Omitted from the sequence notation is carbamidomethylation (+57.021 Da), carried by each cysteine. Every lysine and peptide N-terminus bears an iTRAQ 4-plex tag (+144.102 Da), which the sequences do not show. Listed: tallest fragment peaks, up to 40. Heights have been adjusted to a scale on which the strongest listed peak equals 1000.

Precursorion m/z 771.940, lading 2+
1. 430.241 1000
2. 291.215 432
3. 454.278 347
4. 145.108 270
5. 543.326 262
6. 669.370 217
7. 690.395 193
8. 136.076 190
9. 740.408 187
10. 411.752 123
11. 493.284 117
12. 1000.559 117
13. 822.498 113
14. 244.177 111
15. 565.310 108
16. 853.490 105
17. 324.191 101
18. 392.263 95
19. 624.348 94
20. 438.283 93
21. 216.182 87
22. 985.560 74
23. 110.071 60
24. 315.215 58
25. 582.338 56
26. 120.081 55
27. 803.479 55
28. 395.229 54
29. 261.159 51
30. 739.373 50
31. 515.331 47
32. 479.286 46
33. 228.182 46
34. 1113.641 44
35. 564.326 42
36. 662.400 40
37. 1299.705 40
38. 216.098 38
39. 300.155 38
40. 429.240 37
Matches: {"VADIFLASQYK": "99%"}
PTMs: only the fixed ones
Molecular formula: C67[13C]6H115N15[15N]2O19
Calculated monoisotopic mass: 1541.8697 Da
Precursor neutral mass: 1541.865 Da
Fragment matches: b3 at 430.241, y1 at 291.215, y2 at 454.278, cleaved tag at 145.108, b4 at 543.326, y4 at 669.370, b5 at 690.395, Imm-Y at 136.076, y5 at 740.408, y7 at 1000.559, b1 at 244.177, y3-NH3 at 565.310, y6 at 853.490, a1 at 216.182, b2 at 315.215, y3 at 582.338, Imm-F at 120.081, b6 at 803.479, internal IF at 261.159, a4 at 515.331, y8 at 1113.641, y3-H2O at 564.326, a5 at 662.400, y10 at 1299.705, internal SQ at 216.098, internal ADI at 300.155

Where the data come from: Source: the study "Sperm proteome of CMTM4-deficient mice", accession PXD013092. The analysed material came from Mus musculus. Sample conditions: material: sperm; itraq mix: Cmtm4 knockout and wild type. Peptides were generated by digestion with trypsin. Acquired on Q Exactive.